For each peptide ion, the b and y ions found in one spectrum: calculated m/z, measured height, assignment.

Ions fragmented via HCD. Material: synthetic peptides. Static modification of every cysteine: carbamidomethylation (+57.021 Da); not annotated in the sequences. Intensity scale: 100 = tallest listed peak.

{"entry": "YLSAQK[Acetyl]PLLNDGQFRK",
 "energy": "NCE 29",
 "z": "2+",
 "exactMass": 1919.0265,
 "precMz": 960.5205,
 "msms": [[277.155,11,"b2"],[364.187,3,"b3"],[563.282,4,"b5"],[635.362,22,"y5"],[679.383,3,"y11++"],[733.388,10,"b6"],[822.447,14,"y14++"],[864.432,12,"y7"],[977.516,9,"y8"],[1187.653,100,"y10"],[1357.759,12,"y11"],[1485.817,4,"y12"]]}

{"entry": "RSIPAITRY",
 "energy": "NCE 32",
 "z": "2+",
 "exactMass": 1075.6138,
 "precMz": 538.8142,
 "msms": [[182.081,14,"y1"],[227.642,3,"b4++"],[244.140,10,"b2"],[338.182,6,"y2"],[357.224,30,"b3"],[360.706,17,"y6++"],[370.227,10,"b7++"],[439.230,4,"y3"],[448.277,92,"b8++"],[460.764,4,"y8++"],[525.314,60,"b5"],[552.314,6,"y4"],[623.351,9,"y5"],[638.398,84,"b6"],[720.404,100,"y6"],[739.446,37,"b7"],[833.488,30,"y7"],[920.520,69,"y8"]]}

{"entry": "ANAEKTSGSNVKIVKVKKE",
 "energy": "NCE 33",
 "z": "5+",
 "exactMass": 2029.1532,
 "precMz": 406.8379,
 "msms": [[148.060,67,"y1"],[186.087,46,"b2"],[211.143,4,"y5+++"],[252.163,11,"y4++"],[257.124,3,"b3"],[276.155,100,"y2"],[316.211,14,"y5++"],[365.745,12,"y6++"],[395.596,4,"y10+++"],[404.250,60,"y3"],[422.287,20,"y7++"],[424.606,10,"y11+++"],[443.614,25,"y12+++"],[472.624,25,"y13+++"],[486.334,46,"y8++"],[503.319,47,"y4"],[506.307,12,"y14+++"],[535.868,29,"y9++"],[549.005,22,"y15+++"],[592.890,18,"y10++"],[631.414,49,"y5"],[636.406,19,"y11++"],[664.917,47,"y12++"],[708.433,39,"y13++"],[730.482,41,"y6"],[758.956,28,"y14++"],[843.566,30,"y7"],[971.661,14,"y8"]]}

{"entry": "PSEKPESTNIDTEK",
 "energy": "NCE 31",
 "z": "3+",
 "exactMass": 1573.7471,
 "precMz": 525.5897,
 "msms": [[147.113,30,"y1"],[185.092,12,"b2"],[276.155,7,"y2"],[314.135,10,"b3"],[334.666,8,"b6++"],[377.203,29,"y3"],[428.706,7,"b8++"],[442.230,10,"b4"],[454.222,3,"y8++"],[485.727,13,"b9++"],[492.230,35,"y4"],[542.269,7,"b10++"],[567.270,16,"y10++"],[599.783,20,"b11++"],[605.314,24,"y5"],[631.317,18,"y11++"],[668.325,9,"b6"],[695.838,15,"y12++"],[719.357,27,"y6"],[739.354,100,"y13++"],[755.357,3,"b7"],[820.405,11,"y7"],[856.405,4,"b8"],[907.437,15,"y8"],[970.448,7,"b9"],[1036.479,4,"y9"],[1133.532,46,"y10"]]}

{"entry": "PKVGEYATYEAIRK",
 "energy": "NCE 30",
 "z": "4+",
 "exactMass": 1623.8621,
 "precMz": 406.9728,
 "msms": [[147.113,7,"y1"],[208.653,4,"y3++"],[226.155,22,"b2"],[244.171,19,"y4++"],[303.214,18,"y2"],[308.692,9,"y5++"],[325.223,7,"b3"],[337.679,14,"b6++"],[373.198,5,"b7++"],[382.245,5,"b4"],[390.224,50,"y6++"],[415.215,5,"y10+++"],[423.721,11,"b8++"],[440.748,55,"y7++"],[476.267,45,"y8++"],[487.335,100,"y4"],[509.944,4,"y13+++"],[511.287,12,"b5"],[557.798,9,"y9++"],[616.378,96,"y5"],[650.830,3,"y11++"],[674.351,8,"b6"],[745.388,11,"b7"],[779.441,38,"y6"],[846.436,12,"b8"],[880.489,12,"y7"],[951.526,3,"y8"]]}

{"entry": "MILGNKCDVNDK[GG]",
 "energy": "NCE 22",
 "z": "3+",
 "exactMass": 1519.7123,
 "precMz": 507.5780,
 "msms": [[245.132,24,"b2"],[261.156,5,"y1"],[358.216,3,"b3"],[376.183,4,"y2"],[466.720,2,"b8++"],[490.226,7,"y3"],[553.748,4,"y8++"],[573.276,2,"b10++"],[582.259,23,"y9++"],[589.294,1,"y4"],[630.789,6,"b11++"],[638.801,100,"y10++"],[695.343,14,"y11++"],[864.352,1,"y6"],[932.433,2,"b8"]]}